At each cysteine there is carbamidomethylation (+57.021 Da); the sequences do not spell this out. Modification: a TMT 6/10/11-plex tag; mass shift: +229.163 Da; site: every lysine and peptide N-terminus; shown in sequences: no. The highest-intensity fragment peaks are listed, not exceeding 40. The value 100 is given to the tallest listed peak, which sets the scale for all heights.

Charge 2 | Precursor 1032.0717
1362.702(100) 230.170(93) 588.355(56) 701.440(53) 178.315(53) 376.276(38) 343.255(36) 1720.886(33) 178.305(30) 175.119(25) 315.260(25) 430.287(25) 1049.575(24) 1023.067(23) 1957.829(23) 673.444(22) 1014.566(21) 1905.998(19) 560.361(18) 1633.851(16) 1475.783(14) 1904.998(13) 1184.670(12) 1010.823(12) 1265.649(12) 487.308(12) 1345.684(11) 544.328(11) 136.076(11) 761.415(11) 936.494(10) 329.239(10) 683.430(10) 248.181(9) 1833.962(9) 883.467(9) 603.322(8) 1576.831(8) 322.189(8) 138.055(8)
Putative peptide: LSGTLPSELGYLSNLNR
Est. probability: 99%
PTMs: only the fixed ones
Elemental formula: C88[13C]4H152N23[15N]O29
Error: +1.3 ppm
Explained intensity: 72%
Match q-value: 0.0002
Explained peaks: Y immonium at 136.076, y1 at 175.119, tag ion at 230.170, a1 at 315.260, b1 at 343.255, b2 at 430.287, b3 at 487.308, a4 at 560.361, b4 at 588.355, y5 at 603.322, a5 at 673.444, b5-H2O at 683.430, b5 at 701.440, y8 at 936.494, b8 at 1014.566, parent-H2O^2 at 1023.067, y9 at 1049.575, b10 at 1184.670, y11 at 1265.649, y12-NH3 at 1345.684, y12 at 1362.702, y13 at 1475.783, y14 at 1576.831, y15 at 1633.851, y16 at 1720.886

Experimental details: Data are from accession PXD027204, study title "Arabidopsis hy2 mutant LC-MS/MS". The sample derives from Arabidopsis thaliana. Experimental condition: strain: Col-4; material: seedlings; genotype: wild type; medium: half-strength Murashige and Skoog, 1% sucrose, agar; fraction: 5. The digesting enzyme was trypsin. Acquisition: HCD on Orbitrap Fusion Lumos.